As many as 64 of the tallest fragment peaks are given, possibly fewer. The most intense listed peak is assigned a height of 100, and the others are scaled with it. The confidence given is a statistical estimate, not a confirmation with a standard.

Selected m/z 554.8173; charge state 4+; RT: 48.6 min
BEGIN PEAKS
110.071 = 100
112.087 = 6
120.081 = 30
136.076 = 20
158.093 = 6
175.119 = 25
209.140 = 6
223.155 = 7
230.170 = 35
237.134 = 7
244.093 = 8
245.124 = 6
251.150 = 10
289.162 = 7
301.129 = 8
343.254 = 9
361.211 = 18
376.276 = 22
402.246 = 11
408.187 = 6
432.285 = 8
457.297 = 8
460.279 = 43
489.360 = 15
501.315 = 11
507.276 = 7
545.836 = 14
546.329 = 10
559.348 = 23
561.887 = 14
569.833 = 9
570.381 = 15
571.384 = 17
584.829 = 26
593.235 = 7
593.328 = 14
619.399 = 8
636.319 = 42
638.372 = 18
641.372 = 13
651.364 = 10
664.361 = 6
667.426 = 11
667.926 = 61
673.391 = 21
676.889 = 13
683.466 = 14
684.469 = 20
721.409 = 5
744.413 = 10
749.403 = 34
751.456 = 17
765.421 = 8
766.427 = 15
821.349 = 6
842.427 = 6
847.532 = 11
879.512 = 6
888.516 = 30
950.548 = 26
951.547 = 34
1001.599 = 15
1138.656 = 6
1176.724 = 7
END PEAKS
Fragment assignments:
mz,ion
376.276,y1 +K[+229.1629]
593.328,y3 +GC[+57.0215]
664.361,y4 +A
584.829,b8²⁺
641.372,b9²⁺ +I
676.889,b10²⁺ +A
112.087,imm. R-NH3
230.170,tag ion
Matches:
1. [+229.1629]-DVRPITEQIAVTAGC[+57.0215]K[+229.1629]: 90%
Modified residues: a TMT 6/10/11-plex tag on the N-terminus, carbamidomethylation on C15 and a TMT 6/10/11-plex tag on K16; Molecular formula: C90[13C]8H168N24[15N]2O29S; Calculated mass: 2215.2400 Da; Error: +0.0 ppm; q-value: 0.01; Protein: Carboxylesterase 1F (Ces1f, Q91WU0); Position in protein: 259-274; Measured neutral mass: 2215.240 Da; Stretches of unproven order: D1-Q8, V11-T12, G14-C15
Likely also present: [+229.1629]-MVVNEGADGGQSVYHIHLHVLGGR [z=5] - y1 175.119, y3 289.162, y4 402.246, b2 460.279, y5 501.315, b3 559.348, y6 638.372, b4 673.391, y7 751.456, y8 888.516, y9 1001.599, y10 1138.656

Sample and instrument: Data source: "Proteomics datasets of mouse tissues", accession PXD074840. Source organism: Mus musculus. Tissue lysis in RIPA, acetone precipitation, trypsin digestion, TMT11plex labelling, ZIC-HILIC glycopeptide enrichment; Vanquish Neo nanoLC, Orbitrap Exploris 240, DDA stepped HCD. The proteins had been digested by trypsin. These are HCD spectra acquired on Orbitrap Exploris 240.